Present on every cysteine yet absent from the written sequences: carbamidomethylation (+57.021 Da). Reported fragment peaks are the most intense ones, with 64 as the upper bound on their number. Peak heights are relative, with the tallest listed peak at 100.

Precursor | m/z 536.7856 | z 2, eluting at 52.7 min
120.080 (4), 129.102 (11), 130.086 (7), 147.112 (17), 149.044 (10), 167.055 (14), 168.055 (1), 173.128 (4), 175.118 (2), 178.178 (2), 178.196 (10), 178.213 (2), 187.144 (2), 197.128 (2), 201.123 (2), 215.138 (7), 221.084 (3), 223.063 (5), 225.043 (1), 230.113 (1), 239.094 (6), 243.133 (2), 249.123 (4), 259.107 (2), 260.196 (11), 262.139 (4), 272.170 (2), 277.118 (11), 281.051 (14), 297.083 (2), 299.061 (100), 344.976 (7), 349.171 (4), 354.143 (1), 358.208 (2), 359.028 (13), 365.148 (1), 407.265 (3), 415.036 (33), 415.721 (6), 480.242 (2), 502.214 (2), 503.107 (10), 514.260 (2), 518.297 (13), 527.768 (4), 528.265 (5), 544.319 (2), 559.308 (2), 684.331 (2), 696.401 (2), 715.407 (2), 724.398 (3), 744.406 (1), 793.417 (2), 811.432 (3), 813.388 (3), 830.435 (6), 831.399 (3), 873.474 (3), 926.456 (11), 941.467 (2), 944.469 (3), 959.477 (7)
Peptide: LEDRPLSDK
Reliability: secure
Modifications: none | Elemental formula: C45H77N13O17 | Calculated monoisotopic mass: 1071.5560 Da | Error: +0.6 ppm | Bonds covered: 7 of 8 | From protein: Integrin beta-3 (ITGB3, P05106) | Position in protein: 90-98 | Organism: Homo sapiens | Peptide ends: one end was not made by the enzyme | Order taken from the database: P5-L6
Peak assignments: 147.11 = y1+; 262.14 = y2+; 349.17 = y3+; 559.31 = y5+; 715.41 = y6+; 358.21 = y6++; 830.44 = y7+; 415.72 = y7++; 959.48 = y8+; 480.24 = y8++; 243.13 = b2+; 514.26 = b4+; 724.40 = b6+; 811.43 = b7+; 926.46 = b8+; 129.10 = y1-H2O+; 130.09 = y1-NH3+; 941.47 = y8-H2O+; 249.12 = b4-NH3++; 793.42 = b7-H2O+; 215.14 = a2+; 696.40 = a6+

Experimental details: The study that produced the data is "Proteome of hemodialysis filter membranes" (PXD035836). Material from Homo sapiens was analysed. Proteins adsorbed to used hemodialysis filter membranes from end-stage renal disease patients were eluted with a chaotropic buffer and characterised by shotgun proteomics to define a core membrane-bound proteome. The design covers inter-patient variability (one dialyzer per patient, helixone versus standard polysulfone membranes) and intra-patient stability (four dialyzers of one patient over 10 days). Experimental condition: material: hemodialysis membrane eluate; clinical group: end stage renal disease; treatment: hemodialysis; extract: chaotropic buffer elution; method: Orbitrap Fusion Lumos. Digestion of the proteins employed trypsin. The spectra were recorded with HCD fragmentation.